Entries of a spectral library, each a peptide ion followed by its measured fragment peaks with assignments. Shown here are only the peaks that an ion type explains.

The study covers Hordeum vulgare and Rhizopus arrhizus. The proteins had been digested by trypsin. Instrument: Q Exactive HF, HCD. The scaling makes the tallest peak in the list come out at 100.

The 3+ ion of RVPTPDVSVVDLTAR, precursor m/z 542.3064
175.119 37 y1
213.087 37 int. PD
347.200 20 y3
454.276 28 b4
460.287 46 y4
575.317 68 y5
666.355 100 b6
674.383 95 y6
773.457 29 y7
834.449 48 b8-H2O
835.441 16 b8-NH3
852.450 28 b8
860.478 27 y8
Assignment confidence: firm